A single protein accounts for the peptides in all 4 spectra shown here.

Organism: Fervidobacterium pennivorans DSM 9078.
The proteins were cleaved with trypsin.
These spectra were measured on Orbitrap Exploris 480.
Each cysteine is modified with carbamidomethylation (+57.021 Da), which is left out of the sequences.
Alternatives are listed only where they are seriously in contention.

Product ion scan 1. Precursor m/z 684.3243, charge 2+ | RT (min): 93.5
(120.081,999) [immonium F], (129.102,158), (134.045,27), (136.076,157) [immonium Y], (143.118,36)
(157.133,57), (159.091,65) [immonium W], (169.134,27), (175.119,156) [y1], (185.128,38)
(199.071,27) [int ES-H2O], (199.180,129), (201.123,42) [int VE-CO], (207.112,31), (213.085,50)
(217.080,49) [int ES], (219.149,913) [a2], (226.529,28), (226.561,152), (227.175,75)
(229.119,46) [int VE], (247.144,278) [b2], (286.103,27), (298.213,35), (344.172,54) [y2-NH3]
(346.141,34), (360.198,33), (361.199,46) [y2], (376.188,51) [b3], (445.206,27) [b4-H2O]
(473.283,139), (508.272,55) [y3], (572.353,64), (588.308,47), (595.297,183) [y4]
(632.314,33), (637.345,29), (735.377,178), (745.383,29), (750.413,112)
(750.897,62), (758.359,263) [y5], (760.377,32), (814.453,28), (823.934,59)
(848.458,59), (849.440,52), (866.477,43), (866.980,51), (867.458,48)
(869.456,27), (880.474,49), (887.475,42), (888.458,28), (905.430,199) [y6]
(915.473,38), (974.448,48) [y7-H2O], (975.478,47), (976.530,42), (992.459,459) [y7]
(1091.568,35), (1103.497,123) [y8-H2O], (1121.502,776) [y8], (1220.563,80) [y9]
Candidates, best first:
1. FVESFYSFWR 99%

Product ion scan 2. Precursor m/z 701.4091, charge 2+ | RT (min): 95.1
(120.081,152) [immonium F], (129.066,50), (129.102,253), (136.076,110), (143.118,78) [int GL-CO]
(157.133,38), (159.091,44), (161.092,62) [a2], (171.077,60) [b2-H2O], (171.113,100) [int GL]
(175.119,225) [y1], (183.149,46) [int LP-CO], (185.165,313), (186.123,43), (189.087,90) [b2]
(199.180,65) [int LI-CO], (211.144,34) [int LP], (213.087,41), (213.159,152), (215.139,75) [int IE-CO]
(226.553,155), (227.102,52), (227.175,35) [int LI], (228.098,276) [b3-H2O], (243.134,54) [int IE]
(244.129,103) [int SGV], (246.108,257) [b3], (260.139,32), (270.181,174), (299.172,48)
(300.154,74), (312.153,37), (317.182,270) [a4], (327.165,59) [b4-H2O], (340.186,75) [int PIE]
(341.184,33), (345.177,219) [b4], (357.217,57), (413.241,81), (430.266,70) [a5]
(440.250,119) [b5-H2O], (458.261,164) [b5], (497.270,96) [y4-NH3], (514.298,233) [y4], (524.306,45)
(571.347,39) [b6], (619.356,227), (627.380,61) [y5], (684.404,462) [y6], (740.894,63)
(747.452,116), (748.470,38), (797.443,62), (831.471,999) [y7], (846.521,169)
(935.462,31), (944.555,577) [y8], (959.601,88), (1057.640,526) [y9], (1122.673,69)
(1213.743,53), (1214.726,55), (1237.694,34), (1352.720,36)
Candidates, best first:
1. TSGVLIFGLPIER 99%
Likely interfering peptide: VLGLELGADDYIVKPFSIR/3 at m/z 702.39, with b2 213.159, b3 270.181, y5 619.356, y6 747.452, y7 846.521, y8 959.601, y9 1122.673, y10 1237.694, y11 1352.720

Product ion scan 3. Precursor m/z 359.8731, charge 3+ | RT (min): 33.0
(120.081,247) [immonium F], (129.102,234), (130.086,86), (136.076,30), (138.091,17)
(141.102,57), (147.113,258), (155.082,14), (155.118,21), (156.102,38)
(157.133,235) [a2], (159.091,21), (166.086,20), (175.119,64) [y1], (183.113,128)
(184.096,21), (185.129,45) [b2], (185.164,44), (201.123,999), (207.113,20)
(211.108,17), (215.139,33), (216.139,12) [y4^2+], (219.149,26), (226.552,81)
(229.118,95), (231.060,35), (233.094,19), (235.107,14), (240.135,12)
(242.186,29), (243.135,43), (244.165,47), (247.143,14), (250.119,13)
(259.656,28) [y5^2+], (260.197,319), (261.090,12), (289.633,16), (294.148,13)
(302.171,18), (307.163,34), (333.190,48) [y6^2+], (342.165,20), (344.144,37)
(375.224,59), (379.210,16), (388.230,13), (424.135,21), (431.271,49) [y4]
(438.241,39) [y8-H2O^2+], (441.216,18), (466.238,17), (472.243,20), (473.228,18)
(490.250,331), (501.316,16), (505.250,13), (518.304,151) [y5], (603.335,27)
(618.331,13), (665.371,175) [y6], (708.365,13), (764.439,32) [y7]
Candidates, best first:
1. ALEVFSAGKR 99%

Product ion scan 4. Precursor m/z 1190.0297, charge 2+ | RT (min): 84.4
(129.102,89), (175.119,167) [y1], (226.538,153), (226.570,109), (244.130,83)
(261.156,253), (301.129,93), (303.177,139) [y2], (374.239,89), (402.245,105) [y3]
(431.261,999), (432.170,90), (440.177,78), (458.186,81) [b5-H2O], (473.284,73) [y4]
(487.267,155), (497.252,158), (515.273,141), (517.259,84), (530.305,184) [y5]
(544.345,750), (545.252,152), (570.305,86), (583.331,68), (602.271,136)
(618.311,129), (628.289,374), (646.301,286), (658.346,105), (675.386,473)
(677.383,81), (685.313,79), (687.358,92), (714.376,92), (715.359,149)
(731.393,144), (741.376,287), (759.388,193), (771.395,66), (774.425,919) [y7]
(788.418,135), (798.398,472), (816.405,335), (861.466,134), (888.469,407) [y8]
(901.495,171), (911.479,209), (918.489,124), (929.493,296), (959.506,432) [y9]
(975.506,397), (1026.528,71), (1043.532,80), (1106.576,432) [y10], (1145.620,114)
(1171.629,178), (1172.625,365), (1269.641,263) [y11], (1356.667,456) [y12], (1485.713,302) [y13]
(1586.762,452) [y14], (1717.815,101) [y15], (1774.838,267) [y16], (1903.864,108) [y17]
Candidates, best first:
1. GTTSEEGMTESYFANPFGAVQR 99%

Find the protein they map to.
Phosphoenolpyruvate carboxykinase (Ferpe_0968, H9UC35).

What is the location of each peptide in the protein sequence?
FVESFYSFWR (91-100), TSGVLIFGLPIER (274-286), ALEVFSAGKR (486-495), GTTSEEGMTESYFANPFGAVQR (499-520).

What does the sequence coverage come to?
55 of 573 residues; coverage 10%.